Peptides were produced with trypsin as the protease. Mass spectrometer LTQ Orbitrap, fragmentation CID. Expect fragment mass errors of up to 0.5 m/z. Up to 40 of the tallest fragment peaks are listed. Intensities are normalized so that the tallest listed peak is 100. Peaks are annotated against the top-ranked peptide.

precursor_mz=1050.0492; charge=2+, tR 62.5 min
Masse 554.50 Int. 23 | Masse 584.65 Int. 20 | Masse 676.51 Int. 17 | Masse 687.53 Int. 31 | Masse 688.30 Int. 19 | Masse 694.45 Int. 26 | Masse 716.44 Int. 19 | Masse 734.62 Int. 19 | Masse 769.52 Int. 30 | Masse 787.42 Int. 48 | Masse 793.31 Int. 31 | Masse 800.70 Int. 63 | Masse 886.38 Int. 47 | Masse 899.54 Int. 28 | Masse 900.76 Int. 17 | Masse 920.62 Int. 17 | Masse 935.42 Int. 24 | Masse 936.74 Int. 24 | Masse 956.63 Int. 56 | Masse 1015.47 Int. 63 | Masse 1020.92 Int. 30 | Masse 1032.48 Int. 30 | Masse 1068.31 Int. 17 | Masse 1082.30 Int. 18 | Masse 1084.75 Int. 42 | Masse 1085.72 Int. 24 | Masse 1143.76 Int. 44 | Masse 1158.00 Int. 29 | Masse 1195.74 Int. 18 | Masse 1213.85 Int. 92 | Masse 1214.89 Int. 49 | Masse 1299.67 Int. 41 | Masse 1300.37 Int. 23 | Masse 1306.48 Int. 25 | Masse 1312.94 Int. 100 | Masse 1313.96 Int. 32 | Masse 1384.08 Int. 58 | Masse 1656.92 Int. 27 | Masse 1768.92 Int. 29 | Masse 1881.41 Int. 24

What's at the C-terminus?
K = lysine.

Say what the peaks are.
y6+ 687.53 | y8+ +VI 899.54 | y9+ +G 956.63 | y10+ +Q 1084.75 | y11+ +E 1213.85 | y12+ +V 1312.94 | y13+ +A 1384.08 | y16+ +GDT 1656.92 | b7+ 716.44 | b8+ +A 787.42 | b9+ +V 886.38 | b10+ +E 1015.47 | b11+ +Q 1143.76 | b13+ +GV 1299.67 | b17+ 1768.92 | y5-H2O+ 554.50 | y11-H2O+ 1195.74 | b8-H2O+ 769.52 | y7+ or y15++ 800.70 | y10+ 13C 1085.72 | y11+ 13C 1214.89 | y12+ 13C 1313.96

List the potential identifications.
1) DVDLGDTAVEQGVIDQLLAK | 99%

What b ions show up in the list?
b7, b8, b9, b10, b11, b13 and b17.

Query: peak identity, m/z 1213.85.
Peak m/z 1213.85 -> y11+: the last 11 residues (EQGVIDQLLAK), charge 1+.